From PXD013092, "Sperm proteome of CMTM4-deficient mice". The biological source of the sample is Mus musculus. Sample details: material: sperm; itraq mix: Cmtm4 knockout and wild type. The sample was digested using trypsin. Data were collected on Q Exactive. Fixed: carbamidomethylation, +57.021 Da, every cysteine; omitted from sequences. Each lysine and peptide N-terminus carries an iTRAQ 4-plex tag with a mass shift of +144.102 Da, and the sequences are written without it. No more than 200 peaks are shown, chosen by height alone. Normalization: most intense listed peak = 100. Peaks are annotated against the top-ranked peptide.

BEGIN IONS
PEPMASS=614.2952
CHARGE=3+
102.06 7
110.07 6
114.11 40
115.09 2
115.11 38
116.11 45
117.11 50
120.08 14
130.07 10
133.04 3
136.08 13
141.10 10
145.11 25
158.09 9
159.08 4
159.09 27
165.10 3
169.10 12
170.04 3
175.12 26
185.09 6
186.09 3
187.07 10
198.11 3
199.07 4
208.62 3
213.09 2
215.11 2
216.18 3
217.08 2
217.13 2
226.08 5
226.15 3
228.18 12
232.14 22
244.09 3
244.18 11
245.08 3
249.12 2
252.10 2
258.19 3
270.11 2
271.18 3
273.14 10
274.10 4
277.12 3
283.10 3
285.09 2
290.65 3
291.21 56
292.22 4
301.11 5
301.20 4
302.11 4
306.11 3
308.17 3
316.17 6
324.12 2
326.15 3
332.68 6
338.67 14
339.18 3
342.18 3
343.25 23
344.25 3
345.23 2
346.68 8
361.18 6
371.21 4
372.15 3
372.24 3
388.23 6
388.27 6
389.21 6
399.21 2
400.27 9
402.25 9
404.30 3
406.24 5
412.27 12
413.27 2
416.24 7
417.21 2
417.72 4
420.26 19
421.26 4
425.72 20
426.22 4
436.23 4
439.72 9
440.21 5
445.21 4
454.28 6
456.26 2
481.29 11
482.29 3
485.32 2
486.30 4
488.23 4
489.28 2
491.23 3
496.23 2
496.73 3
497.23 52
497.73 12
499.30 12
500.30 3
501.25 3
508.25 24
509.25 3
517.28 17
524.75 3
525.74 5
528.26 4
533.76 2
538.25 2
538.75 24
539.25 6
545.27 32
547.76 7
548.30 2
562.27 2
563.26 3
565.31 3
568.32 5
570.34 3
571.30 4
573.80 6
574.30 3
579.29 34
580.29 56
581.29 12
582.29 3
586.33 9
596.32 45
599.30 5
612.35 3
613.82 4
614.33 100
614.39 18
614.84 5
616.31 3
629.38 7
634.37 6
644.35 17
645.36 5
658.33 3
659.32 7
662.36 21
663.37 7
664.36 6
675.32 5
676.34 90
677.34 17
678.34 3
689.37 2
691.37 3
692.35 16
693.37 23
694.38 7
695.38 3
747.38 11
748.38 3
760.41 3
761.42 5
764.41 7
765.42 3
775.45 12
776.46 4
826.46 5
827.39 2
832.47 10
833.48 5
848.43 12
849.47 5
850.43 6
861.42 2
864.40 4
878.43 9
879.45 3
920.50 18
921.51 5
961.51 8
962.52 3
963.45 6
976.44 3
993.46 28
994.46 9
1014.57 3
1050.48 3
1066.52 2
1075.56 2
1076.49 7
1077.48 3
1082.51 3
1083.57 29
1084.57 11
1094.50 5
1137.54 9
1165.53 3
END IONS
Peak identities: 175.12 y1+ +R; 232.14 y2+ +G; 361.18 y3+ +E; 508.25 y4+ +F; 579.29 y5+ +A; 676.34 y6+ +P; 338.67 y6++; 747.38 y7+ +A; 848.43 y8+ +T; 963.45 y9+ +D; 416.24 b2+ +RD; 208.62 b2++; 273.14 b3++ +E; 692.35 b4+ +F; 346.68 b4++; 878.43 b5+ +W; 439.72 b5++; 993.46 b6+ +D; 497.23 b6++; 1094.50 b7+ +T; 547.76 b7++; 1165.53 b8+ +A; 158.09 y1-NH3+; 215.11 y2-NH3+; 491.23 y4-NH3+; 658.33 y6-H2O+; 659.32 y6-NH3+; 399.21 b2-NH3+; 528.26 b3-NH3+; 675.32 b4-NH3+; 976.44 b6-NH3+; 488.23 b6-H2O++; 1076.49 b7-H2O+; 538.75 b7-H2O++; 664.36 a4+; 850.43 a5+; 1137.54 a8+; 141.10 internal-AP-CO; 159.08 internal-EG-CO; 169.10 internal-AP; 187.07 internal-EG; 199.07 internal-DT-H2O; 217.08 internal-DT; 245.08 internal-DE; 249.12 internal-EF-CO; 277.12 internal-EF; 302.11 internal-WD; 316.17 internal-PAF; 445.21 internal-PAFE; 102.06 Imm-E; 120.08 Imm-F; 159.09 Imm-W; 145.11 whole tag; 114.11 reporter; 115.11 reporter; 116.11 reporter; 117.11 reporter; 339.18 y6++ isotope; 440.21 b5++ isotope; 497.73 b6++ isotope; 509.25 y4+ isotope; 539.25 b7-H2O++ isotope; 677.34 y6+ isotope; 678.34 y6+ 2nd isotope; 748.38 y7+ isotope; 994.46 b6+ isotope
Peptide call: RDEFWDTAPAFEGR (prob. 99%)
Modifications: only the fixed ones; Bond coverage: 12 of 13; Neutral mass: 1839.864 Da; Order not fixed by the main ion series: R1-D2